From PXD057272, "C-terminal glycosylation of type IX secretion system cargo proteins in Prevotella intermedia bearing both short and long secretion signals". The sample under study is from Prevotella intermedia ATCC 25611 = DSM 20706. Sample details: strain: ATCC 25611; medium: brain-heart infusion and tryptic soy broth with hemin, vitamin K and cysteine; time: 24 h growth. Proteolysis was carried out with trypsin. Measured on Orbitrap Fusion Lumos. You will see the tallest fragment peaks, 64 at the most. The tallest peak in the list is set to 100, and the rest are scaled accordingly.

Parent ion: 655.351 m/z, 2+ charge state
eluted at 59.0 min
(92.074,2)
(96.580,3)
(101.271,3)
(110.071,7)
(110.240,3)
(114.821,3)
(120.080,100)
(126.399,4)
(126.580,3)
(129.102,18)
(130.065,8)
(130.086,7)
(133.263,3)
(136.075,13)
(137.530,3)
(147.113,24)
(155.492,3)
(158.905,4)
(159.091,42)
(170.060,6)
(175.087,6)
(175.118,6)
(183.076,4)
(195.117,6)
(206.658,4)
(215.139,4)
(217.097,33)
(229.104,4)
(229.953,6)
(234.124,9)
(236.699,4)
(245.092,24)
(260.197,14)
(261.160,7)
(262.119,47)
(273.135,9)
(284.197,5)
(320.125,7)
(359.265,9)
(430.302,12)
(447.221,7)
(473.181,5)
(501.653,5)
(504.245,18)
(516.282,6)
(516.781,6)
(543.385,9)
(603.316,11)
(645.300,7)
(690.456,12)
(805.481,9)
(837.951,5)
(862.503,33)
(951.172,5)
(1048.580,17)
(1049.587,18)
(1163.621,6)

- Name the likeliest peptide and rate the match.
  FNWGDFLAVIK, confident

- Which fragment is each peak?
  - 120.08: imm(F)
- 129.10: y1-H2O+
- 130.09: y1-NH3+
- 147.11: y1+
- 159.09: imm(W)
- 234.12: a2+
- 245.09: b2-NH3+
- 260.20: y2+
- 261.16: internal FL
- 262.12: b2+
- 284.20: internal LAV
- 320.13: internal GDF
- 359.27: y3+
- 430.30: y4+
- 447.22: internal DFLA
- 473.18: internal NWGD
- 516.28: y9-NH3++
- 516.78: y9-NH3++ isotope
- 543.39: y5+
- 690.46: y6+
- 805.48: y7+
- 862.50: y8+
- 1048.58: y9+
- 1049.59: y9+ isotope

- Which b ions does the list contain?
  b2.

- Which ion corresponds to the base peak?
  The peak at m/z 120.080 belongs to imm(F), i.e. the immonium ion of phenylalanine.